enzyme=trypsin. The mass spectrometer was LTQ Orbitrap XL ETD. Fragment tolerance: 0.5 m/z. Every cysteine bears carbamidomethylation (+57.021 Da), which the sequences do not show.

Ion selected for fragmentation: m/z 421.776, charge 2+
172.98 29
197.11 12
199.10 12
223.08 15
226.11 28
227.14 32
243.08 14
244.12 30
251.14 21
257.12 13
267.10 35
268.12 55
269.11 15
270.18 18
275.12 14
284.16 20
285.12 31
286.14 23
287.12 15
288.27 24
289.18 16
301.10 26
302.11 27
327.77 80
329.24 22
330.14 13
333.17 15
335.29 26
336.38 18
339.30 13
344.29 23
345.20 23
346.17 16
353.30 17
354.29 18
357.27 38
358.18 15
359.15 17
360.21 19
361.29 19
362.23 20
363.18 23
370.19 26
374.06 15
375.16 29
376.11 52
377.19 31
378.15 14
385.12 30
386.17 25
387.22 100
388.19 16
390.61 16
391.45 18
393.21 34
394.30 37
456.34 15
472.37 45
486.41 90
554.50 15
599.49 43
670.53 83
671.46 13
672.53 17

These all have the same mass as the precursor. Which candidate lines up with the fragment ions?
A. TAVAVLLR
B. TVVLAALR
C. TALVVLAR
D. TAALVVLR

D = TAALVVLR. Matched b and y ions: 6 for A, 2 for B, 6 for C and 10 for D.

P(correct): 98%
Explained peaks: [(226.11, "b3-H2O"), (244.12, "b3"), (288.27, "y2"), (339.30, "b4-H2O"), (357.27, "b4"), (387.22, "y3"), (388.19, "y3 M+1"), (456.34, "b5"), (486.41, "y4"), (599.49, "y5"), (670.53, "y6"), (671.46, "y6 M+1")]